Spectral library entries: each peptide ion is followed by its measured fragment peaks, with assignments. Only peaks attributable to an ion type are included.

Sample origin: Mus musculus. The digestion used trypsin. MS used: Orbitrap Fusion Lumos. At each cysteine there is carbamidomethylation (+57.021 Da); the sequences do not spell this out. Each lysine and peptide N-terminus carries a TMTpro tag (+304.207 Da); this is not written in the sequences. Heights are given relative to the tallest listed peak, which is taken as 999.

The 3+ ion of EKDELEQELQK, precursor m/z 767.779
101.072 265 imm(Q)
305.216 682 whole tag
434.260 300 b1+
451.324 999 y1+
491.303 558 b3++
555.820 511 b4++
562.359 247 y2-NH3+
579.384 629 y2+
612.366 376 b5++
676.886 667 b6++
692.471 498 y3+
805.445 484 b8++
821.508 398 y4+
949.549 211 y5+
Match probability: 99%

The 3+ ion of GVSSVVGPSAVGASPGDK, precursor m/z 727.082
157.097 170 int. VG
167.083 141 int. PS-H2O
185.093 137 int. PS
305.215 351 whole tag
360.720 142 y4++
451.323 797 y1+
566.352 201 y2+
617.362 243 b4-H2O+
623.370 370 y3+
635.372 468 b4+
706.441 205 a5+
716.427 255 b5-H2O+
720.424 905 y4+
734.439 999 b5+
807.455 304 y5+
890.521 628 b7+
935.518 321 y7+
Match probability: 99%

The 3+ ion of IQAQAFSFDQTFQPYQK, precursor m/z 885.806
101.072 414 imm(Q)
120.082 784 imm(F)
136.077 360 imm(Y)
200.105 224 int. QA
261.126 218 int. PY
305.217 496 whole tag
418.301 534 b1+
420.251 295 y4++
451.322 999 y1+
546.359 384 b2+
579.388 215 y2+
617.398 468 b3+
742.445 204 y3+
745.458 635 b4+
816.488 692 b5+
839.500 658 y4+
963.563 498 b6+
1050.595 323 b7+
Match probability: 90%